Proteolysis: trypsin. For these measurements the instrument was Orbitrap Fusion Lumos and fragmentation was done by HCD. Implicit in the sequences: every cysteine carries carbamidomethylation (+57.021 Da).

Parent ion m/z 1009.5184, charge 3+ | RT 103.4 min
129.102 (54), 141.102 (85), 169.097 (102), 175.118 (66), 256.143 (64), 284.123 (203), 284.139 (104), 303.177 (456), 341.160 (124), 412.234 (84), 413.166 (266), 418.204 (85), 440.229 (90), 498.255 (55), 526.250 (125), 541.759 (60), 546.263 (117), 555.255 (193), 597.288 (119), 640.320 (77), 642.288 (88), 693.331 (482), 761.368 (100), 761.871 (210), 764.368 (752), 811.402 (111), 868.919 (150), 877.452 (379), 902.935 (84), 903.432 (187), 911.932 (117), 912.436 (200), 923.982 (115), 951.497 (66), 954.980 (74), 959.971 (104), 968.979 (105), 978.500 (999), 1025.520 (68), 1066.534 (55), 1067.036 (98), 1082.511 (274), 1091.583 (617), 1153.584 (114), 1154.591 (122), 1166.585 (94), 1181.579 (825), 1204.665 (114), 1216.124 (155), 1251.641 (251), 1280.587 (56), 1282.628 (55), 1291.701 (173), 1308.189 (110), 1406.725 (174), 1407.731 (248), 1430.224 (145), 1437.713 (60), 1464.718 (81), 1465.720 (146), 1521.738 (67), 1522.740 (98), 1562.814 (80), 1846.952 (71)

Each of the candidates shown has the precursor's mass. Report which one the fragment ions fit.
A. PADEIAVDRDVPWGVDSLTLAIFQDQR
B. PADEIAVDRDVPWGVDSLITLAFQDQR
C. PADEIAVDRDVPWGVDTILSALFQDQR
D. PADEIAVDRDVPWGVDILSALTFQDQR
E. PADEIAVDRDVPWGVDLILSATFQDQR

Pick B, PADEIAVDRDVPWGVDSLITLAFQDQR. Count the b and y ions that match: 23 for A, 25 for B, 20 for C, 20 for D and 19 for E.

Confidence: probable, 90%
Assigned peaks: 141.102 (a2) | 169.097 (b2) | 175.118 (y1) | 256.143 (internal-PW-CO) | 284.123 (b3) | 284.139 (internal-PW) | 303.177 (y2) | 341.160 (internal-PWG) | 413.166 (b4) | 418.204 (y3) | 440.229 (internal-VPWG) | 498.255 (a5) | 526.250 (b5) | 541.759 (b10++) | 546.263 (y4) | 555.255 (internal-PWGVD) | 597.288 (b6) | 642.288 (internal-PWGVDS) | 693.331 (y5) | 761.368 (b14++) | 764.368 (y6) | 877.452 (y7) | 902.935 (b17-H2O++) | 911.932 (b17++) | 912.436 (b17++ M+1) | 978.500 (y8) | 1066.534 (b20-H2O++) | 1067.036 (b20-NH3++) | 1082.511 (b10) | 1091.583 (y9) | 1153.584 (a11) | 1154.591 (a11 M+1) | 1181.579 (b11) | 1204.665 (y10) | 1291.701 (y11) | 1406.725 (y12) | 1407.731 (y12 M+1) | 1464.718 (b13) | 1521.738 (b14) | 1522.740 (b14 M+1) | 1562.814 (y14)